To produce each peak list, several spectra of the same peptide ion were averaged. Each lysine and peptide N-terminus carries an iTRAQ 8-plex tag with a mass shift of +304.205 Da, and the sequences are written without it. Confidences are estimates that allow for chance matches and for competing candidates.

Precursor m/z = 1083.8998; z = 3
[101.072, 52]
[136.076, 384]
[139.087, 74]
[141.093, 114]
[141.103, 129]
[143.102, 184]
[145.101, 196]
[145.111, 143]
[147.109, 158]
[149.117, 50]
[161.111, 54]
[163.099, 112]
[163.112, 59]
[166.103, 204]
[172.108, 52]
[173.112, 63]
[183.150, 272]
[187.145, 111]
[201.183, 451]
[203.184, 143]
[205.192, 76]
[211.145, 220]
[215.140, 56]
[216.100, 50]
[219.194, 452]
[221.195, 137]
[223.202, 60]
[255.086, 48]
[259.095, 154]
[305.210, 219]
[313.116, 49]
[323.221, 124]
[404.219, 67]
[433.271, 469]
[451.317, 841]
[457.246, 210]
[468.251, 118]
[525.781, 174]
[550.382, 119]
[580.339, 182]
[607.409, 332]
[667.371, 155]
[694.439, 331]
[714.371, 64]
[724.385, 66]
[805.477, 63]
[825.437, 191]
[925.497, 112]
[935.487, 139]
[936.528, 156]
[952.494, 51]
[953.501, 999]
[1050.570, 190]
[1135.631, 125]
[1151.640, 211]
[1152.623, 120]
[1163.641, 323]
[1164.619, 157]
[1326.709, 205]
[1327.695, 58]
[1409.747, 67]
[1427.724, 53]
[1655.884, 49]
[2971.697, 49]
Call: QFSGTQPLYTLDGDGTLTNNQSGVK [very strong]
Bond coverage: 18 of 24
Taxon: Escherichia coli
Stretches of unproven order: L11-D12, G13-L17, N20-Q21
Annotated peaks: 101.072 Imm-Q; 136.076 Imm-Y; 183.150 int(PL-CO); 187.145 int(TL-CO); 211.145 int(PL); 215.140 int(TL); 216.100 int(TN); 305.210 tag ion; 433.271 b1; 451.317 y1; 525.781 y7++; 550.382 y2; 580.339 b2; 607.409 y3; 667.371 b3; 694.439 y4; 724.385 b4; 805.477 y5-NH3; 825.437 b5; 925.497 a6; 935.487 b6-H2O; 936.528 y6; 953.501 b6; 1050.570 b7; 1135.631 a8; 1151.640 y8; 1163.641 b8; 1326.709 b9; 1327.695 b9 M+1; 1409.747 b10-H2O; 1427.724 b10; 1655.884 b12

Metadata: Sampled organism(s): Escherichia coli. Spectra were acquired by HCD fragmentation.